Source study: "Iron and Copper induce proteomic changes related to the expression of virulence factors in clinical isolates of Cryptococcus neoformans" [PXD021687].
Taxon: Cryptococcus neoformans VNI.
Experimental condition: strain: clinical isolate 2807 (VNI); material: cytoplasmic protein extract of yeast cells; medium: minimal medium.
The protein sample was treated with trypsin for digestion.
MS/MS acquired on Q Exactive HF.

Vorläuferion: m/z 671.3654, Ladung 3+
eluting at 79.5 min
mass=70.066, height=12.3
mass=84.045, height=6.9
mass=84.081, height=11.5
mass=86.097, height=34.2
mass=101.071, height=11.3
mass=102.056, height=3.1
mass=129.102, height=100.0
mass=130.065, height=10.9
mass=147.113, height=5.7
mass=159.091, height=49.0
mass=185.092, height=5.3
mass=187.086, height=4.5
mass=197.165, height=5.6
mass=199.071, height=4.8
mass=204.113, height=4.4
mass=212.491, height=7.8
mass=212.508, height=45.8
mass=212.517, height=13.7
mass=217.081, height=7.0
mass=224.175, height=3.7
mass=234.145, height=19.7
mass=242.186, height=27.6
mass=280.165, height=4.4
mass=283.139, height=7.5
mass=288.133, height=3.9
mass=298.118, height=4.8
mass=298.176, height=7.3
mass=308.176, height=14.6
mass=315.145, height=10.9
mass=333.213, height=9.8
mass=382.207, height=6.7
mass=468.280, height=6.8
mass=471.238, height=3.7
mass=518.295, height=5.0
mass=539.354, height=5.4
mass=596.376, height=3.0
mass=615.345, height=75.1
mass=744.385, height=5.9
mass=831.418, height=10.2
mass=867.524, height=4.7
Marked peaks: 70.066 -> P immonium, 84.045 -> E-H2O immonium, 84.081 -> K-NH3 immonium, 86.097 -> L/I immonium, 101.071 -> Q immonium, 102.056 -> E immonium, 129.102 -> y1-H2O, 147.113 -> y1, 159.091 -> W immonium, 185.092 -> int. PS, 199.071 -> int. SE-H2O, 217.081 -> int. SE, 224.175 -> b2-H2O, 234.145 -> y2, 242.186 -> b2, 280.165 -> int. IPS-H2O, 283.139 -> int. PGQ, 288.133 -> int. TW, 298.176 -> int. IPS, 308.176 -> y6^2+, 315.145 -> int. WQ, 333.213 -> y3, 382.207 -> int. PGQV, 468.280 -> int. PSIGL, 471.238 -> y9-H2O^2+, 518.295 -> y5, 539.354 -> b5, 596.376 -> b6, 615.345 -> y6, 744.385 -> y7, 831.418 -> y8, 867.524 -> b9
Sequence: KIPSIGLGTWQSEPGQVSK
ID confidence: confident
Mods: none | Mass error: +0.3 ppm | Bond coverage: 11 of 18 | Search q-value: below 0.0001 | Protein: Alcohol dehydrogenase (NADP ) (CNAG_01896, J9VUF9) | Species: Cryptococcus neoformans | Measured neutral mass: 2011.074 Da